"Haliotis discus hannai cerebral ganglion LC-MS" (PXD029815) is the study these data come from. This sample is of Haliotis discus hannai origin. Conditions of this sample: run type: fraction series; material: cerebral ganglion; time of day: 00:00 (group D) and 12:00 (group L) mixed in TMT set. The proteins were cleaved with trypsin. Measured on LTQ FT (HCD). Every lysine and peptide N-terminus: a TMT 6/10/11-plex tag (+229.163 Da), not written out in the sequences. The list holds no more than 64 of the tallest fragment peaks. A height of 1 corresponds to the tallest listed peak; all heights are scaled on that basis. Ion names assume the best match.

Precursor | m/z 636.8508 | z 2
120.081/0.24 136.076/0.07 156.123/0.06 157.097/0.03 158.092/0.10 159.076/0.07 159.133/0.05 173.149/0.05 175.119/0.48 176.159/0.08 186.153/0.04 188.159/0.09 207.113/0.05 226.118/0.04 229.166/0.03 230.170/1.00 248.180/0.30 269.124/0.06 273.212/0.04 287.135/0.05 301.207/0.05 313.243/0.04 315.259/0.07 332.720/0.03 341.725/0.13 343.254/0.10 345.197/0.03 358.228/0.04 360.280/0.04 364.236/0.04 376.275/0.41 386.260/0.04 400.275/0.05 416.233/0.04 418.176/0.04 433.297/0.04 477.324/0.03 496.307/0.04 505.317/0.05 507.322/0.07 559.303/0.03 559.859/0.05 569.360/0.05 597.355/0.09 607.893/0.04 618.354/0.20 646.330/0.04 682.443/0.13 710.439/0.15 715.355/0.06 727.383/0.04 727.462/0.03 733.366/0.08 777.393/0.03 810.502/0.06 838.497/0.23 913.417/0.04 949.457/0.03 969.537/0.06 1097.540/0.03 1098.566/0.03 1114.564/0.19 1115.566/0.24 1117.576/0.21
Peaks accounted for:
175.12,y1
777.39,y6
343.25,b1
496.31,b2
597.36,b3
710.44,b4
838.50,b5
969.54,b6
158.09,y1-NH3
287.14,y2-NH3
418.18,y3-NH3
913.42,y7-NH3
315.26,a1
569.36,a3
682.44,a4
810.50,a5
230.17,tag ion
Potential peptides:
- LH[+15.9949]TIQMER (90%)
Mods: oxidation on H2
Molecular formula: C51[13C]4H94N15[15N]O16S
Calculated monoisotopic mass: 1271.6859 Da
Error: +0.9 ppm
Share of listed intensity explained: 42%
Bond coverage: 7 of 7
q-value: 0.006